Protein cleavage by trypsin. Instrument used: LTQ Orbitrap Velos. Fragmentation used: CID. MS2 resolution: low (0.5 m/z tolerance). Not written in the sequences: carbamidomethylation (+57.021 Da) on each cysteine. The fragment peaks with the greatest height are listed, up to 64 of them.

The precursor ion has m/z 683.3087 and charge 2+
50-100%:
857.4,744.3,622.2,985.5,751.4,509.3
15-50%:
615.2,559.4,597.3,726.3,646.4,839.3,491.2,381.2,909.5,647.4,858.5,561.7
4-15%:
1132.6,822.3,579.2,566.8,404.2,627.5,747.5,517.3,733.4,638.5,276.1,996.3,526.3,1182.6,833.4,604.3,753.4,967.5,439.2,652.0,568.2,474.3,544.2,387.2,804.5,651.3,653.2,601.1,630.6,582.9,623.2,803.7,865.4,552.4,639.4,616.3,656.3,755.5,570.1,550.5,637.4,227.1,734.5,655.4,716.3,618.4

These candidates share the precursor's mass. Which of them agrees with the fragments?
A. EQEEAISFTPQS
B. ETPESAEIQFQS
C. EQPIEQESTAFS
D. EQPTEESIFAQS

Option B, ETPESAEIQFQS.

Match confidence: high, 99%
Assigned peaks:
  381.2 y3
  509.3 y4
  622.2 y5
  751.4 y6
  822.3 y7
  909.5 y8
  544.2 b5
  615.2 b6
  744.3 b7
  857.4 b8
  985.5 b9
  1132.6 b10
  491.2 y4-H2O
  604.3 y5-H2O
  733.4 y6-H2O
  804.5 y7-H2O
  439.2 b4-H2O
  526.3 b5-H2O
  597.3 b6-H2O
  726.3 b7-H2O
  839.3 b8-H2O
  967.5 b9-H2O
  716.3 a7
  616.3 b6 13C
  623.2 y5 13C
  734.5 y6-H2O 13C
  858.5 b8 13C